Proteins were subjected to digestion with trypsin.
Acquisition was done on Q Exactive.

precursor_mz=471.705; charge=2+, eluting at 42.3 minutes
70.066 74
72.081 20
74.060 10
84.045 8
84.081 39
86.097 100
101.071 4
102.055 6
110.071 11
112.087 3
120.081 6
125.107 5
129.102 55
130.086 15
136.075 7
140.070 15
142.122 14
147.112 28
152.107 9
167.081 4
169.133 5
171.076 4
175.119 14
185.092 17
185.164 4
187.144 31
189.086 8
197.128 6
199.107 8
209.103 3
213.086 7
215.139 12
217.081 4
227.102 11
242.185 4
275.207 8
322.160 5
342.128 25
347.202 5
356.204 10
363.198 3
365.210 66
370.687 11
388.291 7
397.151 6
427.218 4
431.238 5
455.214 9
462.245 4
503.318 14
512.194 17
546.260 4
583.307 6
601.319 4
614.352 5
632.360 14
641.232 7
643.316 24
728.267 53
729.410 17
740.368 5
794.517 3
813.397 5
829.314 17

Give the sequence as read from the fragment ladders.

The 2+ precursor ion, m/z 471.705, has neutral mass 941.395 Da.

y series, read from the C-terminus, beginning at water plus a proton (19.018):
y1 175.119: +156.101 = R
y3 363.198: +188.079 = a gap consistent with G + M, or S + T
y4 512.194: +148.996 = C(+45.99)
y5 641.232: +129.038 = E
y6 728.267: +87.035 = S
y7 829.314: +101.047 = T
Delta mass, final y ion to intact peptide (MH+): 113.09 = L/I

What the steps support is LTSEC[Methylthio][188.079 Da]R; they leave the rest open. I and L are not distinguished.

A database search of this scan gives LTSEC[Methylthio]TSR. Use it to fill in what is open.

- TS: calculated 188.080, observed 188.079
Calculated mass 941.395 Da; observed 941.395 Da.

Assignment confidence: 99%
Fragment assignments: [(74.060, "imm. T"), (84.045, "imm. E-H2O"), (86.097, "imm. L/I"), (102.055, "imm. E"), (112.087, "imm. R-NH3"), (175.119, "y1"), (187.144, "a2"), (197.128, "b2-H2O"), (215.139, "b2"), (363.198, "y3"), (512.194, "y4"), (641.232, "y5"), (728.267, "y6"), (829.314, "y7")]